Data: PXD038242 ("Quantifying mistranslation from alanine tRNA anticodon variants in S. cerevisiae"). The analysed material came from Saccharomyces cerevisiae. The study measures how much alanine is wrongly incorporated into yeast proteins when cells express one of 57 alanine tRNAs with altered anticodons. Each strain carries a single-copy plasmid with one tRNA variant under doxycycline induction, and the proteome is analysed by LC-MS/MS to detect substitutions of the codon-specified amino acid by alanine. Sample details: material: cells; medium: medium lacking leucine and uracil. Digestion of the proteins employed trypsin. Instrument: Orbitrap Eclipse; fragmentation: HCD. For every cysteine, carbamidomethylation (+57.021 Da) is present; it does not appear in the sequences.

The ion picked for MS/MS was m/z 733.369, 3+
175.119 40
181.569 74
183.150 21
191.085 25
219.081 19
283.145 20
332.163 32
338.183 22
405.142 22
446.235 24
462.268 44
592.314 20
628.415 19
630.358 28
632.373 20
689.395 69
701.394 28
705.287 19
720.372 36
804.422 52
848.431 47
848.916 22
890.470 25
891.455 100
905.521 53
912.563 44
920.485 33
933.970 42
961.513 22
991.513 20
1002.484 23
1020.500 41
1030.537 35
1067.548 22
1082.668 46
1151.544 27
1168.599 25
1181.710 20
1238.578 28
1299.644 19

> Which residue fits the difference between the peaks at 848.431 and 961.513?
The separation is 113.082, consistent with leucine or isoleucine (L/I) at residue mass 113.084.

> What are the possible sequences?
FPAYLQQLSMESNGK(+42.01)SVTR
Estimated probability: 0.99
Could also be: -

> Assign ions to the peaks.
689.395 -> y6 | 848.431 -> b7 | 462.268 -> y4 | 175.119 -> y1 | 720.372 -> b6 | 1030.537 -> b9-H2O | 332.163 -> PAY internal | 890.470 -> y8 | 1002.484 -> y9-NH3 | 961.513 -> b8 | 632.373 -> y5 | 592.314 -> b5

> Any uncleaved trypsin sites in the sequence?
None.

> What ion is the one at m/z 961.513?
The peak at m/z 961.513 is the ion b8, which here means the first 8 residues (FPAYLQQL), charge 1+.